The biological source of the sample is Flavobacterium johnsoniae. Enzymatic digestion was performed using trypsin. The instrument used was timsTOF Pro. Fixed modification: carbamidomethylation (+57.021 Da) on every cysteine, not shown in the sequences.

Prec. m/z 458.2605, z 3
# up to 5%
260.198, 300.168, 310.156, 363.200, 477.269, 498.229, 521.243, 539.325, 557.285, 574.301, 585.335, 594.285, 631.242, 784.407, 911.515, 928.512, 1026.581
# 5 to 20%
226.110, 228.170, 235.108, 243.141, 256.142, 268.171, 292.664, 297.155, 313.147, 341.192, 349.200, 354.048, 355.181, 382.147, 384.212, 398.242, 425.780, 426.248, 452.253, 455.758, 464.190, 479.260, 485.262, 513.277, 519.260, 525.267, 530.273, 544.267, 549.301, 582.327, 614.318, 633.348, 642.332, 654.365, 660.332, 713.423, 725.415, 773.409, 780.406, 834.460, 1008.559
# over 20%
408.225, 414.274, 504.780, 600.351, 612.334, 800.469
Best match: AYIPQSLWPAVK - secure, 99%
Formula: C67H101N15O16 | Theoretical neutral mass: 1371.7551 Da | Precursor mass error: +3.3 ppm | Intensity explained: 44% | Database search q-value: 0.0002 | Precursor neutral mass: 1371.760 Da | Residues the ladder does not order: A1-Y2, I3-P4, P9-K12
Peak annotations: 228.17 = y2-H2O, 235.11 = b2, 300.17 = int LW, 414.27 = y4, 452.25 = precursor-H2O(3+), 455.76 = y8-H2O(2+), 504.78 = y9-NH3(2+), 600.35 = y5, 642.33 = b6-H2O, 660.33 = b6, 713.42 = y6, 773.41 = b7, 800.47 = y7, 911.52 = y8-NH3, 928.51 = y8, 1008.56 = y9-NH3